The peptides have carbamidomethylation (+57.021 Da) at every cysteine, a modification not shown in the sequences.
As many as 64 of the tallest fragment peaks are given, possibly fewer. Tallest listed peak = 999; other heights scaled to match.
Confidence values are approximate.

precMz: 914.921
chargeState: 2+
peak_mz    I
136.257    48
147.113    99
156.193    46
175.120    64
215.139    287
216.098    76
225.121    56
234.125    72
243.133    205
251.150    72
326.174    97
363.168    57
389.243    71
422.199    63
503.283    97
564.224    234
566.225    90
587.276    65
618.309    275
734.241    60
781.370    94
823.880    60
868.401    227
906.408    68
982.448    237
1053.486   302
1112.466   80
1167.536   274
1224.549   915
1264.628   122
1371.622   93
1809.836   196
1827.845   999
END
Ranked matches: {"ELTNFGNANSYDNELK": "99%"}
Modified residues: none | Calculated mass: 1827.8275 Da | Share of listed intensity explained: 62% | Cleavages seen: 12 of 15 | Protein match: Centromere-associated protein E-like isoform X1 (LOC113505257, A0A7E5WSC0) | Protein's organism: Trichoplusia ni | Precursor neutral mass: 1827.827 Da | Residues whose order the peaks leave open: E1-L2, T3-N4, E14-L15
Fragment annotation:
ion	m/z
y1	147.113
a2	215.139
int. TN	216.098
b2-H2O	225.121
b2	243.133
b3-H2O	326.174
int. TNF	363.168
y3	389.243
y4	503.283
b5-H2O	587.276
y5	618.309
y6	781.370
y7	868.401
parent-NH3(2+)	906.408
y8	982.448
y9	1053.486
y10	1167.536
y11	1224.549
y12	1371.622

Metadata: The study's record names Spodoptera frugiperda and Trichoplusia ni. Digestion was done with trypsin. Processing: isotope clusters collapsed and converted to charge 1; other peaks left as measured.